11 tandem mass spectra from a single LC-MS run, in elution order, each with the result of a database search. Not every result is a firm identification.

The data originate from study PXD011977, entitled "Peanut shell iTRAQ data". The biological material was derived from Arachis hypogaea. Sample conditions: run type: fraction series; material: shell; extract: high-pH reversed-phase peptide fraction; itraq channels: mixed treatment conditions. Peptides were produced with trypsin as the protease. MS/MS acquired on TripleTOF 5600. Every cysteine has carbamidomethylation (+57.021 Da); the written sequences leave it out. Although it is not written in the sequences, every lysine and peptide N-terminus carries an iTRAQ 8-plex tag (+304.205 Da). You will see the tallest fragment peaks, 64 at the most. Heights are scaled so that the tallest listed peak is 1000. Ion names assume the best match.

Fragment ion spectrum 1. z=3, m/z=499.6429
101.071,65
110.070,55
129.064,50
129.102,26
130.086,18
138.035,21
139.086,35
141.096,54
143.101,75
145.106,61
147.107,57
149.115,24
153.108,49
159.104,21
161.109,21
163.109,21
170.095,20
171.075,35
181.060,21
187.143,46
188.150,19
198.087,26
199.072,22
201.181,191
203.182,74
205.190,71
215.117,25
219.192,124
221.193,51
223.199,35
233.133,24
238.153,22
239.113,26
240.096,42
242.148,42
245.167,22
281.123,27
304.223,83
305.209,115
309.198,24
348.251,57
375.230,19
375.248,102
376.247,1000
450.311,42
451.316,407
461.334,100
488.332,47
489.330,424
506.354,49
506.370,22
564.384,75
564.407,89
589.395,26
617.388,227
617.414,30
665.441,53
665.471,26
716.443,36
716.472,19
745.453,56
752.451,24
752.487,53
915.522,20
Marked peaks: imm Q at 101.07; int(LQ) at 242.15; cleaved tag at 305.21; a_1 at 348.25; b_1 at 376.25; y_1 at 451.32; a_2 at 461.33; b_2 at 489.33; y_2 at 564.41; a_3 at 589.40; b_3 at 617.39; y_3 at 665.44; b_4 at 745.45; y_4 at 752.49; b_6-H2O at 915.52
Leading candidate: ALQQSTLK
Match probability: 99%
Mods: only the fixed ones; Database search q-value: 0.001; Order taken from the database: none

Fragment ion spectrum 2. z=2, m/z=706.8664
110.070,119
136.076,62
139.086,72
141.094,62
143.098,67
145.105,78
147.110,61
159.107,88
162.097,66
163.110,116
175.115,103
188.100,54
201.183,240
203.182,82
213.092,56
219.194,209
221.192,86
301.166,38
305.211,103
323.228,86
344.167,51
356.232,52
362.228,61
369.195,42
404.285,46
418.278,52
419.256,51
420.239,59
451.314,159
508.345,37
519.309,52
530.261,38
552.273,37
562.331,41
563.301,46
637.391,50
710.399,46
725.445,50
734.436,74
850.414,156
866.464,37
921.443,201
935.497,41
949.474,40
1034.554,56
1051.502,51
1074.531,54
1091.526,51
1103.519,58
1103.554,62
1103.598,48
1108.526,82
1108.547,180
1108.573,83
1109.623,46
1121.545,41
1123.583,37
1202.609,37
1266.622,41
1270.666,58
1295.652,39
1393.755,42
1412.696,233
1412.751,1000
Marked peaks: no ion series assigned
Leading candidate: unknown

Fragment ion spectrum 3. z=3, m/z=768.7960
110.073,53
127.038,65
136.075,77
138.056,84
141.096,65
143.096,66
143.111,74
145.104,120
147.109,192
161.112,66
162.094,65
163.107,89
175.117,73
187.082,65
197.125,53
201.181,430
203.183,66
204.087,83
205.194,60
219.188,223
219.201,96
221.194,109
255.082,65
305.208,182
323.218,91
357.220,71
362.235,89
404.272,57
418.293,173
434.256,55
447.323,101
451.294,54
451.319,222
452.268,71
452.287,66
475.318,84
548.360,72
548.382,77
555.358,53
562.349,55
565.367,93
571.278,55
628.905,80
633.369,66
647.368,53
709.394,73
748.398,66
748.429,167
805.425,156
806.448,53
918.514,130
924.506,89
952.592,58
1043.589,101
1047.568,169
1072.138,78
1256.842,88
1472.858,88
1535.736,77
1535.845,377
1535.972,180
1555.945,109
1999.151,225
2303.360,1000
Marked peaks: imm Y at 136.08; b_1 at 362.24; a_2 at 447.32; y_1 at 451.32; b_2 at 475.32; b_3 at 562.35; y_5++ at 628.91; b_6 at 805.43; b_7 at 918.51; b_8 at 1047.57; y_5 at 1256.84; y_8 at 1555.95; parent at 2303.36
Leading candidate: GLSADGIEPLYKK via the M+1 peak
Match probability: 99%
Mods: only the fixed ones; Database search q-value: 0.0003; Order taken from the database: A4-D5, P9-K12

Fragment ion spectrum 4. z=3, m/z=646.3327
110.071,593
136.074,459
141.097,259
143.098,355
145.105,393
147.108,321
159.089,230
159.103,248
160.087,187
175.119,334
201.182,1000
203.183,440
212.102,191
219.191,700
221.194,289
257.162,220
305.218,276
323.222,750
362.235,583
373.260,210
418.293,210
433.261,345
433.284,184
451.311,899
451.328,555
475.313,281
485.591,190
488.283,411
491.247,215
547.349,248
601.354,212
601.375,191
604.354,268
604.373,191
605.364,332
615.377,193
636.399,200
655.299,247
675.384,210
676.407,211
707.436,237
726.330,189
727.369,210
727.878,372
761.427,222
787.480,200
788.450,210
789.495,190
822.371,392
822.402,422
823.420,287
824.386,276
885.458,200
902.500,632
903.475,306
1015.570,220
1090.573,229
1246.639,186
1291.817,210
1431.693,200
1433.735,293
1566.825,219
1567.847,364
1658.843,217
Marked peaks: imm Y at 136.07; y_1 at 175.12; b_1 at 362.24; b_2 at 475.31; y_4 at 491.25; b_3 at 604.35; y_7 at 822.40
Leading candidate: GLEAPNLDPAYANMR via the M+1 peak
Match probability: 50%

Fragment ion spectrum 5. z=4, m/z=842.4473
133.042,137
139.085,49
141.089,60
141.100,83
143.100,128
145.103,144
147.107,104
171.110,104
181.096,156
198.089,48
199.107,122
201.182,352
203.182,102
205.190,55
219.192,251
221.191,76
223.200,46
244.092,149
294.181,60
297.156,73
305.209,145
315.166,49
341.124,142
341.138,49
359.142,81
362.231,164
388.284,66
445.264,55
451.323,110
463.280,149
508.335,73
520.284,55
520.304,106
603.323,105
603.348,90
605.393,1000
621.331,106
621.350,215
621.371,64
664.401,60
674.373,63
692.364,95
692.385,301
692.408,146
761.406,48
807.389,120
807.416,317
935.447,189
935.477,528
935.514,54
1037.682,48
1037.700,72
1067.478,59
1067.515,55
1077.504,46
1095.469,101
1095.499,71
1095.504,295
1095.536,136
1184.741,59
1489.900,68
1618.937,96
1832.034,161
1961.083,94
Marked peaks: imm C(cam) at 133.04; int(PT-H2O) at 181.10; int(PT) at 199.11; int(N(+0.98)Q) at 244.09; b_1 at 362.23; b_2-H2O at 445.26; y_1 at 451.32; b_2 at 463.28; y_2 at 508.34; b_3 at 520.30; b_4-H2O at 603.35; y_3 at 605.39; b_4 at 621.35; b_5-H2O at 674.37; b_5 at 692.39; b_6 at 807.42; b_7 at 935.48; y_4 at 1037.70; b_8-H2O at 1077.50; b_8 at 1095.50; y_5 at 1184.74; y_8 at 1489.90; y_9 at 1618.94; y_12 at 1832.03; y_13 at 1961.08
Leading candidate: GTGTAN(+0.98)QCPTIEGGVESFAFKPGK
Match probability: 98%
Mods: deamidation on N6; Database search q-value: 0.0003; Order taken from the database: P9-I11, G13-V15, S17-A19

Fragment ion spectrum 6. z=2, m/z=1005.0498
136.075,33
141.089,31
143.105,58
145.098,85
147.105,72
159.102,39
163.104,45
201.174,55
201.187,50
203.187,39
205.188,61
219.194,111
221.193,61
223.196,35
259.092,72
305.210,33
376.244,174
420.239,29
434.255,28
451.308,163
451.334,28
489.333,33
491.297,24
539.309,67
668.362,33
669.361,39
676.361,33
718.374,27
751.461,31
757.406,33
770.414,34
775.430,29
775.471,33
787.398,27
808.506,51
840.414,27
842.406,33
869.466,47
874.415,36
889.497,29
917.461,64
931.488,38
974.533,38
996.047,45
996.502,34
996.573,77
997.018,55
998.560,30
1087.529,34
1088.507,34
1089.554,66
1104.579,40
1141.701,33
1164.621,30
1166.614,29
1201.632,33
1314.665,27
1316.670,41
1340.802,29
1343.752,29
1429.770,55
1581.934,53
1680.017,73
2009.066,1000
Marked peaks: imm Y at 136.08; cleaved tag at 305.21; b_1 at 376.24; y_1 at 451.31; b_2 at 539.31; b_3 at 668.36; b_3 13C at 669.36; b_7 at 1087.53; b_9 at 1314.67
Leading candidate: AYETFGNINIEK via the M+2 peak
Match probability: 55%

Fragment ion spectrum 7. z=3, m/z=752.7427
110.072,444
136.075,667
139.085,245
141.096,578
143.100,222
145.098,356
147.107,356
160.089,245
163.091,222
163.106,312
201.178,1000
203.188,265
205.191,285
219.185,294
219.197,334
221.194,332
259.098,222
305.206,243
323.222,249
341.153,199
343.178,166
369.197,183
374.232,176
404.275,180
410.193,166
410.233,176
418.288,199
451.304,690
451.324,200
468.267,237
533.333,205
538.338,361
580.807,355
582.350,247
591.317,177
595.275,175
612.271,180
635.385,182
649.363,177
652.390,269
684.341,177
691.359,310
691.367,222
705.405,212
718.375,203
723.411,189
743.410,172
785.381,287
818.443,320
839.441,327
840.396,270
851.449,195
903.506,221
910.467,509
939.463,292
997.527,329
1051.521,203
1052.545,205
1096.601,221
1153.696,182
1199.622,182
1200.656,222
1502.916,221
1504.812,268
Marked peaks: imm Y at 136.08; cleaved tag at 305.21; y_1 at 451.32; b_1 at 468.27; b_3 at 684.34; b_4 at 785.38; y_12++ at 851.45; b_6 at 997.53; y_7 at 1096.60
Leading candidate: YSETVLYSTSELQK
Match probability: 45%

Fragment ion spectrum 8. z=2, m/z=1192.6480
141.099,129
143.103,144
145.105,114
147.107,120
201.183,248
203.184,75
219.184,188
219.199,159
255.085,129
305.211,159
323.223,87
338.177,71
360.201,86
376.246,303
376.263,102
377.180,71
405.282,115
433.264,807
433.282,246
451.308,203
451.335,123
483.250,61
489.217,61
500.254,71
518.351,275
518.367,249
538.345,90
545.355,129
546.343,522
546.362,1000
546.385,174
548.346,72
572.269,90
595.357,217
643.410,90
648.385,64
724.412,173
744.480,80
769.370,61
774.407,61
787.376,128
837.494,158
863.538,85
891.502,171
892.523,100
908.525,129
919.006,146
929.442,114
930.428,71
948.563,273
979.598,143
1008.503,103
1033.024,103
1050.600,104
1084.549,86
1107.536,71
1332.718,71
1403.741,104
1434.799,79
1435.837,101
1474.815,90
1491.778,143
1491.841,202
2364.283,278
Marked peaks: cleaved tag at 305.21; b_1 at 376.25; a_2 at 405.28; b_2 at 433.26; a_3 at 518.37; y_2 at 538.35; b_3 at 546.36; b_4 at 643.41; y_4 at 724.41; y_5 at 837.49; y_6-NH3 at 891.50; y_6 at 908.53; b_7 at 948.56; y_8 at 1050.60; b_11 at 1332.72; b_12 at 1403.74; y_12 at 1434.80; y_13 at 1491.78
Leading candidate: AGIPTFGPSAEAAALEGSK via the M+2 peak
Match probability: 99%
Mods: only the fixed ones; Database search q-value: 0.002; From protein: Phosphoribosylamine--glycine ligase (Ahy_A02g005670, A0A445E7J0); Order taken from the database: T5-F6, P8-E11, E16-G17, S18-K19

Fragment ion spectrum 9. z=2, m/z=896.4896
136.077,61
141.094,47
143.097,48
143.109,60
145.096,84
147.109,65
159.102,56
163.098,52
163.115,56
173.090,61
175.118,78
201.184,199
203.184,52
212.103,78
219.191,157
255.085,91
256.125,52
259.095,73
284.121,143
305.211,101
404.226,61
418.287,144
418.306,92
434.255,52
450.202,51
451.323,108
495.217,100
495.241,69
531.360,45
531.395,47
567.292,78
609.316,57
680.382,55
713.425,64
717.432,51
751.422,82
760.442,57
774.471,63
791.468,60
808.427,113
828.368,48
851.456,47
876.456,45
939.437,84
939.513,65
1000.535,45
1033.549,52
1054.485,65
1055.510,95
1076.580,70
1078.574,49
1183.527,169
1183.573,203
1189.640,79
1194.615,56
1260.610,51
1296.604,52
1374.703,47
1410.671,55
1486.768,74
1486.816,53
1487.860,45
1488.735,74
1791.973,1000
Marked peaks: b_1 at 418.31; y_1 at 451.32; b_2 at 531.40; y_3 at 713.43; b_4 at 791.47; y_6 at 1000.54; b_7 at 1078.57; y_8 at 1260.61
Leading candidate: LLEMTADDFK via the M+1 peak
Match probability: 50%

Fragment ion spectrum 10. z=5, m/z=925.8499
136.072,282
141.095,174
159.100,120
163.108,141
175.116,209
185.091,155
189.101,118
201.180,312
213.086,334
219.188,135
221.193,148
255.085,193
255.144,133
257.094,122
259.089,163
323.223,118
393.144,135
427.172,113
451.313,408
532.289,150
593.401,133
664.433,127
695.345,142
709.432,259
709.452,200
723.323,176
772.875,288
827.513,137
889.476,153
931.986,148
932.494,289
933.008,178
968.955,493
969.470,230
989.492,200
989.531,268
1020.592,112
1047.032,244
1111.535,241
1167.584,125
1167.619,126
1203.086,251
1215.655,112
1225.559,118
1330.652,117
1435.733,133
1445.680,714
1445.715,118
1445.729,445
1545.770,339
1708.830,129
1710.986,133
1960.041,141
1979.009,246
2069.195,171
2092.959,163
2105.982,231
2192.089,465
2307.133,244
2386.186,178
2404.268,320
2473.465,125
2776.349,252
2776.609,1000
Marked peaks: y_1 at 175.12; y_2-NH3 at 255.14; y_4 at 532.29; y_5 at 695.35; b_10++ at 772.88; y_17++ at 931.99; y_17++ 13C at 932.49; b_13++ at 968.96; y_18++ at 989.49; y_19++ at 1047.03; b_7 at 1167.58; b_8 at 1330.65; y_13 at 1435.73; b_9 at 1445.68; y_20 at 2192.09; y_21 at 2307.13; y_22-H2O at 2386.19
Leading candidate: EADRIYDYDVYNDLGNPDVDN(+0.98)SLARPILGGSSEYPYPR via the M+1 peak
Match probability: 80%
Alternatives: EADRIYDYDVYNDLGN(+0.98)PDVDN(+0.98)SLARPILGGSSEYPYPR, 5%

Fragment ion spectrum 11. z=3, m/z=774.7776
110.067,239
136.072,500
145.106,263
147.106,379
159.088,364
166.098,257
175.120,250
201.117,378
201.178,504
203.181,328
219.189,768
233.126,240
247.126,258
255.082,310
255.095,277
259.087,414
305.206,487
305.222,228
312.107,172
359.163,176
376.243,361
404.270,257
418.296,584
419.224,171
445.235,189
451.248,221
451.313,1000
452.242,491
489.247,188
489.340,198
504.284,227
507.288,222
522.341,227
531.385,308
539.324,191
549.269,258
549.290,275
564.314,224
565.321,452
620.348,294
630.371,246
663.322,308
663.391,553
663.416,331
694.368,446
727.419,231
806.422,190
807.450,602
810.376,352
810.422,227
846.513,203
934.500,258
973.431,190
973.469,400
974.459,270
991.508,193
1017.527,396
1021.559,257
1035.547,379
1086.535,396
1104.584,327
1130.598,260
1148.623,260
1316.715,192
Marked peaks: imm W at 159.09; b_1 at 404.27; y_1 at 451.31; b_3 at 620.35; y_3 at 663.39; b_4 at 806.42; b_6 at 934.50; b_7-H2O at 1017.53; b_7 at 1035.55; b_8-H2O at 1130.60; b_8 at 1148.62; b_10-H2O at 1316.72
Leading candidate: VTN(+0.98)WGATLVSLVLPDK
Match probability: 50%